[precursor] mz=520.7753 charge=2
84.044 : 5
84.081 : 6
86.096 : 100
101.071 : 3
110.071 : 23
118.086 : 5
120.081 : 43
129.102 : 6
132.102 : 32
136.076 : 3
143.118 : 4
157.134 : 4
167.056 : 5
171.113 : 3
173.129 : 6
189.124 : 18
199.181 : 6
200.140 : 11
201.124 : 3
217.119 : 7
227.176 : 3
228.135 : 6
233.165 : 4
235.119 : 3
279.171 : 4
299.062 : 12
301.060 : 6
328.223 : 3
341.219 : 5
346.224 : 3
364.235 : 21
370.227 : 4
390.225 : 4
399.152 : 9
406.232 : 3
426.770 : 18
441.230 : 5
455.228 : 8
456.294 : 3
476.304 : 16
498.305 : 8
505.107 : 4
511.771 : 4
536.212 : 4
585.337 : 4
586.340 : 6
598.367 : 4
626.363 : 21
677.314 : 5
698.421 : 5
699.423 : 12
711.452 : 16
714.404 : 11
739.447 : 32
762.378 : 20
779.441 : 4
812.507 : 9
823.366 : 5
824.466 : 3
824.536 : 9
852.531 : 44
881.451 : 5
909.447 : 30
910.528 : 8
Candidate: ILHPGEDFL, 50%; alternatively IIHPGEDFL, 50%
Mass alone cannot separate the I and L versions.
Observed mass: 1039.536 Da
Matched peaks under the best match:
84.04: E-H2O immonium
86.10: L/I immonium
110.07: H immonium
120.08: F immonium
132.10: y1+
199.18: a2+
227.18: b2+
235.12: internal HP
279.17: y2+
346.22: b3-H2O+
364.24: b3+
399.15: internal PGED
455.23: b8++
511.77: precursor-H2O++
677.31: y6+
762.38: b7+
881.45: a8+
909.45: b8+
Probable co-eluting peptide: NLLIEPARI, 2+, precursor 519.82. Ions: b2+ 228.14, b3+ 341.22, y4+ 456.29, y5+ 585.34, y6+ 698.42

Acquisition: Species of origin: Homo sapiens. Experimental condition: run type: fraction series; strain: SK-N-MC expressing HLA-A*02:01; material: cells; health: Ewing sarcoma; treatment: interferon gamma; dose: 100 IU/mL; time: 24 h; extract: HLA class I peptides (bb7.2 immunoprecipitation); fraction: 4. Digestion protocol: none (no protease). Instrument: Orbitrap Fusion (fragmentation by HCD).